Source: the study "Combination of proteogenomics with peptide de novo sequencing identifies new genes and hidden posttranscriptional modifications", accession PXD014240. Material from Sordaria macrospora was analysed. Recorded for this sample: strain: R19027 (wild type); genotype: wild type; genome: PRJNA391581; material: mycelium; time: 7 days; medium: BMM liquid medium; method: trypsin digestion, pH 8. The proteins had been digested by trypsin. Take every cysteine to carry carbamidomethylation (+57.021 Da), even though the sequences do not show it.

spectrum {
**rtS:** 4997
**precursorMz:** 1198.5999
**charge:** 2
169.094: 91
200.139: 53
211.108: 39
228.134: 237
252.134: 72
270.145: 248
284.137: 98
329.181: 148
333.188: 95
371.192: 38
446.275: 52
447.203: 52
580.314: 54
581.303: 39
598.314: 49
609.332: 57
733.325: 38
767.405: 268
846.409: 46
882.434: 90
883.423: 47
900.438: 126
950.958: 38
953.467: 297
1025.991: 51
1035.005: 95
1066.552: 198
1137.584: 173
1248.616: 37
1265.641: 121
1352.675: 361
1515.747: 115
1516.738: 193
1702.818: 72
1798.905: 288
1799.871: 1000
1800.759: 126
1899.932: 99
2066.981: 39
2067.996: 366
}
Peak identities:
- a2, 200.139
- b2-17, 211.108
- b2, 228.134
- internal-TPA-18, 252.134
- internal-TPA, 270.145
- internal-PW, 284.137
- b3, 329.181
- y3, 333.188
- internal-TPAT, 371.192
- y4, 446.275
- internal-PWY, 447.203
- b6-18, 580.314
- b6-17, 581.303
- b6, 598.314
- y5, 609.332
- internal-PWYSQA, 733.325
- y7, 767.405
- y8, 882.434
- y9, 953.467
- y19-17(2+), 1025.991
- y10, 1066.552
- y11, 1137.584
- y12-17, 1248.616
- y12, 1265.641
- y13, 1352.675
- y14, 1515.747
- y14 13C, 1516.738
- y16, 1798.905
- y17, 1899.932
- y19, 2067.996
Shortlist:
#1 NLTPATPWYSQAIADSAYITGR | high
Molecular formula: C108H162N28O34
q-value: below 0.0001
Source protein: Uncharacterized protein (SMACR_00141, A0A8S8ZJ23)
Measured neutral mass: 2395.185 Da
Stretches of unproven order: N1-L2, P4-A5, P7-W8, S16-A17, T20-R22